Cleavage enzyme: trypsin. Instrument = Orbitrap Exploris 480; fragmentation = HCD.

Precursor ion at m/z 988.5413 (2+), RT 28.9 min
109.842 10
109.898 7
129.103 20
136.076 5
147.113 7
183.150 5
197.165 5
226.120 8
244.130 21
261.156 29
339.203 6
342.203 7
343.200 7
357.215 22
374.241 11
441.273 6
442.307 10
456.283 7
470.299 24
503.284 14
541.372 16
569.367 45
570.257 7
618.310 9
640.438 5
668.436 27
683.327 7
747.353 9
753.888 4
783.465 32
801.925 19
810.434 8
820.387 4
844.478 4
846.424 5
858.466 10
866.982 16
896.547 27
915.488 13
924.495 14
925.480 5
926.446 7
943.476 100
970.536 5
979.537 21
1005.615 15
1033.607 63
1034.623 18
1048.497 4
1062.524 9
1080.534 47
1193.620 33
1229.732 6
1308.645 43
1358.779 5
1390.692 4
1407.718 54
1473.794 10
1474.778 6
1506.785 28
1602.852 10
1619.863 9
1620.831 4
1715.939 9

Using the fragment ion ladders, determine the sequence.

The precursor at m/z 988.5413, charge 2+, has a neutral mass of 1975.068 Da.

The y-ion series, read from the C-terminus, with a start of 19.018 (water plus a proton):
y1 147.113: +128.095 = K
y2 261.156: +114.043 = N
y3 374.241: +113.085 = L/I
y4 503.284: +129.043 = E
y5 618.310: +115.026 = D
y6 747.353: +129.043 = E
y7 846.424: +99.071 = V
y8 943.476: +97.052 = P
y9 1080.534: +137.058 = H
y10 1193.620: +113.086 = L/I
y11 1308.645: +115.025 = D
y12 1407.718: +99.073 = V
y13 1506.785: +99.067 = V
y14 1619.863: +113.078 = L/I
Gap between the last y ion and the whole peptide (MH+): 356.21 = a gap of unknown composition

Reading the b ions from the N-terminus, with a proton (1.007) as the start:
b2 244.130: +243.123 = tentatively D + K, or R + S, order unknown
b3 357.215: +113.085 = L/I
b4 470.299: +113.084 = L/I
b5 569.367: +99.068 = V
b6 668.436: +99.069 = V
b7 783.465: +115.029 = D
b8 896.547: +113.082 = L/I
b9 1033.607: +137.060 = H
b11 1229.732: +196.125 = tentatively P + V, order unknown
b12 1358.779: +129.047 = E
b13 1473.794: +115.015 = D
b14 1602.852: +129.058 = E
b15 1715.939: +113.087 = L/I
Beyond the last b ion, up to the whole peptide (MH+, less water): 242.13 = tentatively E + L/I, or K + N, order unknown

Reading, N- to C-terminus: <243.123>LLVVDLHPVEDELNK (unresolved stretches are given as masses). L stands for leucine or isoleucine, which have the same mass.

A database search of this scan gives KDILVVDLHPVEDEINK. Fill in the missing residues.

KD weighs 243.122, for the gap of 243.123.
Its calculated mass is 1975.063 Da, and the precursor gives 1975.068.

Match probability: 99%
Labelled peaks: y1-18 = 129.103, y1 = 147.113, b2-18 = 226.120, b2 = 244.130, y2 = 261.156, b3-18 = 339.203, int. DIL = 342.203, b3 = 357.215, y3 = 374.241, int. DILV = 441.273, a4 = 442.307, b4 = 470.299, y4 = 503.284, a5 = 541.372, b5 = 569.367, y5 = 618.310, a6 = 640.438, b6 = 668.436, int. PVEDEI = 683.327, y6 = 747.353, b7 = 783.465, b14^2 = 801.925, y14^2 = 810.434, y7 = 846.424, b15^2 = 858.466, y15^2 = 866.982, b8 = 896.547, b16^2 = 915.488, y16^2 = 924.495, y8-17 = 926.446, y8 = 943.476, precursor-18^2 = 979.537, a9 = 1005.615, b9 = 1033.607, y9-18 = 1062.524, y9 = 1080.534, y10 = 1193.620, b11 = 1229.732, y11 = 1308.645, b12 = 1358.779, y12-17 = 1390.692, y12 = 1407.718, b13 = 1473.794, y13 = 1506.785, b14 = 1602.852, y14 = 1619.863, b15 = 1715.939